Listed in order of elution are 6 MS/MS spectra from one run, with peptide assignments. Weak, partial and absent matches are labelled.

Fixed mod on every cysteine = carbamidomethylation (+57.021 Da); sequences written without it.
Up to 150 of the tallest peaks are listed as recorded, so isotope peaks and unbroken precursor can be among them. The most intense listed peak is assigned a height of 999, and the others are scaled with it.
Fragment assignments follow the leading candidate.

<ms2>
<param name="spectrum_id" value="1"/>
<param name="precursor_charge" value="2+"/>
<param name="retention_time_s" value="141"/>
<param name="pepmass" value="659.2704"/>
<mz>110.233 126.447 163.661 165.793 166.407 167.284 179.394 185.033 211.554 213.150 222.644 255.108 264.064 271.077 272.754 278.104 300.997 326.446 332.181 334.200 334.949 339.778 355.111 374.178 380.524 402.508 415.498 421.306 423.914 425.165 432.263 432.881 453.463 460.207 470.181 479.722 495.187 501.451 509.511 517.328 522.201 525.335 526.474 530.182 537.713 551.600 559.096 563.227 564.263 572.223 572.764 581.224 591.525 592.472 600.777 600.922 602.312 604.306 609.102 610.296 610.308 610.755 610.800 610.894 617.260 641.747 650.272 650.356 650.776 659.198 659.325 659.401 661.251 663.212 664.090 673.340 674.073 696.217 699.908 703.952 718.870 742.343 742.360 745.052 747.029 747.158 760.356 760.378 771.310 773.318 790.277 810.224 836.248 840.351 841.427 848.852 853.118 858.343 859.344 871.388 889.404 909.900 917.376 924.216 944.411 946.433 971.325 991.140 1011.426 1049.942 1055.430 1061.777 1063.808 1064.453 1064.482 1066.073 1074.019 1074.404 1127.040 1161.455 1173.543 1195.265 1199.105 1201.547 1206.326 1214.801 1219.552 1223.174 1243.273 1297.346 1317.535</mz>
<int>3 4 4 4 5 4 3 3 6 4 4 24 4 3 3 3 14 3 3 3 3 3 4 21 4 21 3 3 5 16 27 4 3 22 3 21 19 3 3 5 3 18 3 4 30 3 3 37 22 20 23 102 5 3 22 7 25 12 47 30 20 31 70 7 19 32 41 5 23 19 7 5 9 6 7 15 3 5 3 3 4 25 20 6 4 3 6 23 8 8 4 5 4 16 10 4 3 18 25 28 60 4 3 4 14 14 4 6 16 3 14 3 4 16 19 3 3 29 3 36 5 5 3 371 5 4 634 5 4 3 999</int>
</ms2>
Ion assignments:
432.263	y3
460.207	b5
537.713	y9++
572.223	y10-H2O++
581.224	y10++
604.306	y5
610.296	precursor-H3PO4++
650.272	precursor-H2O++
650.776	precursor-H2O++ iso1
673.340	y6-H3PO4
696.217	b7-H2O
760.356	y7-H3PO4
771.310	y6
858.343	y7
889.404	y8-H3PO4
944.411	b10-H3PO4
1074.404	y9
1161.455	y10
1317.535	precursor
Call: GVSSESS[Phospho]GDREK (50%); else GVSSES[Phospho]SGDREK (35%)
Positional isomers that this scan does not fully resolve.
From protein: Splicing factor 3B subunit 2 (SF3B2, Q13435) | Protein positions: 341-352

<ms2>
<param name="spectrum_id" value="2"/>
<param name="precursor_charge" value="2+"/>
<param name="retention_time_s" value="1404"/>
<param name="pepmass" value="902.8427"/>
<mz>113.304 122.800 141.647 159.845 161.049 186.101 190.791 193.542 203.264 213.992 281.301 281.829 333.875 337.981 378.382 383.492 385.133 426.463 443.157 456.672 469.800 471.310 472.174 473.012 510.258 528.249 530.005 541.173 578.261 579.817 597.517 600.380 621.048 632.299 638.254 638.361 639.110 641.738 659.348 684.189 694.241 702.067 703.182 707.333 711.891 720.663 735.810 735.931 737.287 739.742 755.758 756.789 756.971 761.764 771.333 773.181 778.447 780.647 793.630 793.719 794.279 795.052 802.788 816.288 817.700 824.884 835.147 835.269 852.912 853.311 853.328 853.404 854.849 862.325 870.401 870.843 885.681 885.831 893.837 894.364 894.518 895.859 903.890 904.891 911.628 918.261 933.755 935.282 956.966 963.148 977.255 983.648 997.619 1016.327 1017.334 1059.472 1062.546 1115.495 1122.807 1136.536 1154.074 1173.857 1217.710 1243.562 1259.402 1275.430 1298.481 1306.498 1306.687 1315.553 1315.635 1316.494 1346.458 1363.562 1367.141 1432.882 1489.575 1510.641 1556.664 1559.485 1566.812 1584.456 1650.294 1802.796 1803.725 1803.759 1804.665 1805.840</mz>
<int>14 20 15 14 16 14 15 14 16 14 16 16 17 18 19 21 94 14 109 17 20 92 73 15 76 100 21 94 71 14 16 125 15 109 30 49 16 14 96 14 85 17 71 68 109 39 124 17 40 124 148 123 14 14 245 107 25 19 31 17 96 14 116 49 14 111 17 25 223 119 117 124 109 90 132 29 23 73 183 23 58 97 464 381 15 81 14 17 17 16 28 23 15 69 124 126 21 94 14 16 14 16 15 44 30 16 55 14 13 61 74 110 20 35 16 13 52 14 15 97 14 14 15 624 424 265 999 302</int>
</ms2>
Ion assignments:
385.133	b4-H2O
472.174	b5-H2O
510.258	y4
707.333	y6-CH4SO
771.333	y6
794.279	y13-NH3++
802.788	y13++
870.401	y7
893.837	precursor-H2O++
935.282	b8
1016.327	b9-H2O
1298.481	y10-NH3
1489.575	y12
1804.665	precursor
Call: EADSSSDY[Phospho]VNM[Oxidation]DFTK (50%); else EADS[Phospho]SSDYVNM[Oxidation]DFTK (15%); else EADSS[Phospho]SDYVNM[Oxidation]DFTK (10%); else EADSSS[Phospho]DYVNM[Oxidation]DFTK (10%)
Positional isomers that this scan does not fully resolve.
From protein: Insulin receptor substrate 4 (IRS4, O14654) | Protein positions: 914-928

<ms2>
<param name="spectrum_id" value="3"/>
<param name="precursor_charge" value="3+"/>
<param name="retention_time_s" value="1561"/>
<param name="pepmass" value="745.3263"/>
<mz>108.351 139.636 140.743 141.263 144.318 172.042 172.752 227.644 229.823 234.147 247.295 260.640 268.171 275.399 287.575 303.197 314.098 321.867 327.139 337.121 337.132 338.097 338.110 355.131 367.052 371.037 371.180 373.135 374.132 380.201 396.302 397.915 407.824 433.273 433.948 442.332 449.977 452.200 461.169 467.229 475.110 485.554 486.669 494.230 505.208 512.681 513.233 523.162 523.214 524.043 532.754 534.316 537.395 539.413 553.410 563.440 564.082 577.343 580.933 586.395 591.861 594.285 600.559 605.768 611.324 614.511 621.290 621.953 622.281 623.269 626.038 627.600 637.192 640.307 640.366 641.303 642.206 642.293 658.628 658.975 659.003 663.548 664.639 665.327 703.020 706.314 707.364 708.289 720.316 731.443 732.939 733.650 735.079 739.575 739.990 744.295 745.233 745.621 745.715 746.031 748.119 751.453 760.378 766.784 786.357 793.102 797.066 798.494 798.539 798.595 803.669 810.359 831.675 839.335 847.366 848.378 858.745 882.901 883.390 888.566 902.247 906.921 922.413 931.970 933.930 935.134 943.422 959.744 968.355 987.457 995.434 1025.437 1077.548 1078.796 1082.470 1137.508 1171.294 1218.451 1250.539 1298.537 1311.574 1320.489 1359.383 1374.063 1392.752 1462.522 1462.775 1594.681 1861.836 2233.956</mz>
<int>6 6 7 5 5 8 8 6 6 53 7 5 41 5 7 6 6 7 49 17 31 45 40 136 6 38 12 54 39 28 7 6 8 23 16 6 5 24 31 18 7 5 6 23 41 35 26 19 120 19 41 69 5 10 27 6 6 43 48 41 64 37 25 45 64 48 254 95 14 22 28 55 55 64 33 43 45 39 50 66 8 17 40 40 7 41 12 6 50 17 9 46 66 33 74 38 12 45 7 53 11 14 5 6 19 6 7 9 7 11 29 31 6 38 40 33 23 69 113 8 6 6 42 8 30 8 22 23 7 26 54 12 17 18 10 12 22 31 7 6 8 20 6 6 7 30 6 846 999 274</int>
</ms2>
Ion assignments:
355.131	b3-H2O
373.135	b3
433.273	y4
513.233	internal PGETQ
523.214	b5-H2O
605.768	y10++
623.269	b6-NH3
720.316	b7-NH3
847.366	y15++
882.901	y16++
922.413	y17-H2O++
995.434	y18++
1025.437	y8
1082.470	y9
1311.574	y11
1594.681	y14
1861.836	y17
2233.956	precursor
Call: EDQPAVPGETQGDSY[Phospho]FTGKK (90%)
Elemental formula: C93H141N24O38P | Monoisotopic mass: 2232.9576 Da | Intensity explained: 45% | From protein: WD repeat-containing protein 3 (WDR3, Q9UNX4) | Protein positions: 730-749

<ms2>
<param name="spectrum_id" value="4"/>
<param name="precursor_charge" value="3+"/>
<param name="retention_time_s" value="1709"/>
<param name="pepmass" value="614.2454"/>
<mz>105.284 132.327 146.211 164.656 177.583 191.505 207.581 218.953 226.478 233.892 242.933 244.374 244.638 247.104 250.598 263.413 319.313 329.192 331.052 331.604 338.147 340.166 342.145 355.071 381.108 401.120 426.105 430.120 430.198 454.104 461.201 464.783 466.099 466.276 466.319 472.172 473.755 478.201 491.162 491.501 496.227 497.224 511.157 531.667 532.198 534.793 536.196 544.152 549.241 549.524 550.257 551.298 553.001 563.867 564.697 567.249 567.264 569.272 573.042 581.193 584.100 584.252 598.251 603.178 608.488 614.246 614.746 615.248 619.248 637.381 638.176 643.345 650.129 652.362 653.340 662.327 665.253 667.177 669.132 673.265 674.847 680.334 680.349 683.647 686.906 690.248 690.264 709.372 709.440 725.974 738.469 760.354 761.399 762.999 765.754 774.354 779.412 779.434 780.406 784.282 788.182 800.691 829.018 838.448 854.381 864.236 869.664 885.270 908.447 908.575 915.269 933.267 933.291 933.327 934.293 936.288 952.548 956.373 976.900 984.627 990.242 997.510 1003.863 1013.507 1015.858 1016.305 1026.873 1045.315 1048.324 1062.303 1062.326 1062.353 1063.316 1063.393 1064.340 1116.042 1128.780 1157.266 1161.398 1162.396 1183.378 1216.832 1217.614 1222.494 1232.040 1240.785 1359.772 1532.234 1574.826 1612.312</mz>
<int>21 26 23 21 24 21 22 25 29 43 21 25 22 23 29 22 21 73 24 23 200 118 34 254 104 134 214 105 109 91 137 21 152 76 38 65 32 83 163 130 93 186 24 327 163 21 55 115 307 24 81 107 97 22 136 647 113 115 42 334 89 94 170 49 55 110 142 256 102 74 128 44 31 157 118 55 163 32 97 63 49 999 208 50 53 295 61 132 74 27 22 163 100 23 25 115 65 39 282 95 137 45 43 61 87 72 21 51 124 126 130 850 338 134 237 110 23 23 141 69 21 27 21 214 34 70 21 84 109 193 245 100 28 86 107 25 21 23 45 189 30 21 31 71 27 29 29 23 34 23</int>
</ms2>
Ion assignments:
338.147	b3
478.201	b5-H2O
531.667	y7++
549.241	b6-H2O
567.249	b6
581.193	y8++
614.246	precursor+++
662.327	b7-H2O
673.265	y10++
680.334	b7
690.248	y5
761.399	b8-H2O
779.412	b8
908.447	b9
915.269	y6-H2O
933.291	y6
934.293	y6 iso1
1045.315	y7-NH3
1062.326	y7
1161.398	y8
1222.494	b11
Call: HAEASAIVEY[Phospho]AY[Phospho]NDK (99%)
Elemental formula: C74H111N19O32P2 | Monoisotopic mass: 1839.7118 Da | Intensity explained: 31% | From protein: Pumilio homolog 3 (PUM3, Q15397) | Protein positions: 248-262

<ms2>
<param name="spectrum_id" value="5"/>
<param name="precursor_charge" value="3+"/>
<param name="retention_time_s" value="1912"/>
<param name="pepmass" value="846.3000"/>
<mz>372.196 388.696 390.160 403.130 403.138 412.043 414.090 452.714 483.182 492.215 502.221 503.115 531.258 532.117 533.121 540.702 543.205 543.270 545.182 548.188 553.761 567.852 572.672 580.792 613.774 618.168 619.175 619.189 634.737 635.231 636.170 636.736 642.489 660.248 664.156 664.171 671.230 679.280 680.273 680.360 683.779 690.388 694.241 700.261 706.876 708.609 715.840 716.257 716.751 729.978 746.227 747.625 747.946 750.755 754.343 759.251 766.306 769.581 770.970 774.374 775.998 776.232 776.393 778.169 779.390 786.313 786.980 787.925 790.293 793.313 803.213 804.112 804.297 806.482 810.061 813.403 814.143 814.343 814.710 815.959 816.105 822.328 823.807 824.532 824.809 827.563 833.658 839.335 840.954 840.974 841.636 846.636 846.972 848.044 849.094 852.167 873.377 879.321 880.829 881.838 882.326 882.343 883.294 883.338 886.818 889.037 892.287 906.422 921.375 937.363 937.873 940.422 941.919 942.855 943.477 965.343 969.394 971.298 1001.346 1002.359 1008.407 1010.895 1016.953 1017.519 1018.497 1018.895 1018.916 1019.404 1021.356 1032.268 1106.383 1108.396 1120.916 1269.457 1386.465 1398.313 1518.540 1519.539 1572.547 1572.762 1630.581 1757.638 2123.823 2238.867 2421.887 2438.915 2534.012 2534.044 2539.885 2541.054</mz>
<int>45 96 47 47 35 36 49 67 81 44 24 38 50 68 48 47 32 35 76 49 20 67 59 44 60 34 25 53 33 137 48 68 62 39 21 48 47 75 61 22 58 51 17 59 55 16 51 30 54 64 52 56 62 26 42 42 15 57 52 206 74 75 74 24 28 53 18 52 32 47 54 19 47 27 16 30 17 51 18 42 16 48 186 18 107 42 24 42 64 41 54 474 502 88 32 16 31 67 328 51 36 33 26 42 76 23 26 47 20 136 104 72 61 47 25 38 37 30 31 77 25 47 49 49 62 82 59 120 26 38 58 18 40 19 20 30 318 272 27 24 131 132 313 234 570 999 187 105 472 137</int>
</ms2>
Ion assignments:
403.130	b4-H3PO4
483.182	y10++
540.702	y11++
634.737	y13++
636.170	a5
664.171	b5
679.280	b6-H3PO4
708.609	y20+++
716.257	y14++
750.755	y15-H2O++
759.251	b6-H2O
793.313	b7-H3PO4
823.807	y16++
880.829	y17++
921.375	b8-H3PO4
937.363	y18++
937.873	y18++ iso1
965.343	y10
1001.346	b8-H2O
1008.407	b9-H3PO4
1018.895	y19++
1019.404	y19++ iso1
1106.383	b9
1269.457	b10
1518.540	y15
1519.539	y15 iso1
1572.547	b13
2123.823	y20
2238.867	y21
Call: S[Phospho]MDSYLNQSYGMDNHS[Phospho]GGGGGSR (50%); else S[Phospho]MDSYLNQSYGMDNHSGGGGGS[Phospho]R (15%); else SMDS[Phospho]YLNQSYGMDNHS[Phospho]GGGGGSR (15%); else S[Phospho]MDSYLNQSY[Phospho]GMDNHSGGGGGSR (10%)
Positional isomers that this scan does not fully resolve.
From protein: DBIRD complex subunit ZNF326 (ZNF326, Q5BKZ1) | Protein positions: 48-70

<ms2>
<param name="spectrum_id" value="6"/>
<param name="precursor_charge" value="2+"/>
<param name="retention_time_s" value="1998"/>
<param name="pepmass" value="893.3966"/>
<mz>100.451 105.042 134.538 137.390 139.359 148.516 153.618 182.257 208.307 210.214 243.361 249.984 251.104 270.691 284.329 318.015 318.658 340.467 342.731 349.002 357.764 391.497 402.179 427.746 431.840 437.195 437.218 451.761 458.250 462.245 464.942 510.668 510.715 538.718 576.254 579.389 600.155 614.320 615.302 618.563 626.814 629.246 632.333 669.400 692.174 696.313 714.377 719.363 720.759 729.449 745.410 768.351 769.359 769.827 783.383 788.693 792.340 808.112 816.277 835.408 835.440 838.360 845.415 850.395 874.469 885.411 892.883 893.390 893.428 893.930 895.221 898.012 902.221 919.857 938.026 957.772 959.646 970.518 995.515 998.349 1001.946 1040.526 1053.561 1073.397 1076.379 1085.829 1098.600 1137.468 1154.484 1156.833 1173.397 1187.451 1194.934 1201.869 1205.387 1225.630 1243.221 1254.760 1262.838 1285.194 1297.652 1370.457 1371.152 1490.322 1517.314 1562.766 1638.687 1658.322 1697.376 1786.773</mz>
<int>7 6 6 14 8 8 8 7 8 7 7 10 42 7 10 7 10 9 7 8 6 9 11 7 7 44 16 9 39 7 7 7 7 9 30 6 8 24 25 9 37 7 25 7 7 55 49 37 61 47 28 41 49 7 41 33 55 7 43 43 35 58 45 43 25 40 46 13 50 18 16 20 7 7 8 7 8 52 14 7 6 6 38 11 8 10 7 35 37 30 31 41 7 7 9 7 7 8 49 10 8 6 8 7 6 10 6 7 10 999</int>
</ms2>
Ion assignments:
251.104	b2
437.195	b4
614.320	y5-H2O
615.302	y5-NH3
632.333	y5
719.363	y13-H3PO4++
745.410	y6
768.351	y13++
816.277	b7
970.518	y8
1137.468	b10-NH3
1154.484	b10
Call: SYVSS[Phospho]PDPQLEENLK (80%); else SYVS[Phospho]SPDPQLEENLK (10%)
Positional isomers that this scan does not fully resolve.
From protein: Probable ribonuclease ZC3H12C (ZC3H12C, Q9C0D7) | Protein positions: 647-661

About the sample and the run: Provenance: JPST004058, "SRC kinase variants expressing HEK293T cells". The sample comes from Homo sapiens. Recorded for this sample: strain: HEK293T; material: cell lysate; extract: TiO2 phosphopeptide enrichment. The digest was prepared with trypsin.